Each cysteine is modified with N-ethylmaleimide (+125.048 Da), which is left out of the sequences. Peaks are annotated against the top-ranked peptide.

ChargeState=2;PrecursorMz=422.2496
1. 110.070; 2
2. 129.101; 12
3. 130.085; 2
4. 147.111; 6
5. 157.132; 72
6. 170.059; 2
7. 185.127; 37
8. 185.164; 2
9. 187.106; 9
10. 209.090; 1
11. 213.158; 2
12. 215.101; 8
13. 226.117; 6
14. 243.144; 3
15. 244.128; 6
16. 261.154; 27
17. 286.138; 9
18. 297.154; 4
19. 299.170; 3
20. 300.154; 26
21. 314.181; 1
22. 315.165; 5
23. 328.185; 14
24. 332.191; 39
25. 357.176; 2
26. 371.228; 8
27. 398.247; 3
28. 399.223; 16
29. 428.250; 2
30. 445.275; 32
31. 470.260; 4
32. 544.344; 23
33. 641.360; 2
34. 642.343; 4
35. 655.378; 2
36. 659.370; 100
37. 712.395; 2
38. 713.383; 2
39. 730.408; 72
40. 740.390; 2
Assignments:
* 147.111 = y1
* 261.154 = y2
* 332.191 = y3
* 445.275 = y4
* 544.344 = y5
* 659.370 = y6
* 730.408 = y7
* 185.127 = b2
* 300.154 = b3
* 399.223 = b4
* 129.101 = y1-H2O
* 130.085 = y1-NH3
* 243.144 = y2-H2O
* 244.128 = y2-NH3
* 314.181 = y3-H2O
* 315.165 = y3-NH3
* 428.250 = y4-NH3
* 641.360 = y6-H2O
* 642.343 = y6-NH3
* 712.395 = y7-H2O
* 713.383 = y7-NH3
* 157.132 = a2
* 371.228 = a4
* 185.164 = int(VI-CO)
* 187.106 = int(DV-CO)
* 213.158 = int(VI)
* 215.101 = int(DV)
* 286.138 = int(ADV)
* 299.170 = int(IAN)
* 328.185 = int(DVI)
Interpretation: LADVIANK, very strong
Mods: none
Chemical formula: C37H66N10O12
Monoisotopic mass: 842.4862 Da
Error: -1.8 ppm
Bonds covered: 7 of 7
Measured neutral mass: 842.485 Da
Order not fixed by the main ion series: none

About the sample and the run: Organisms in this study: Yarrowia lipolytica and Rhodotorula toruloides. Recorded for this sample: strain: IFO0880; material: cells; method: label-free data-dependent acquisition, Orbitrap Fusion Lumos. Digested with trypsin. Precursors were fragmented using HCD.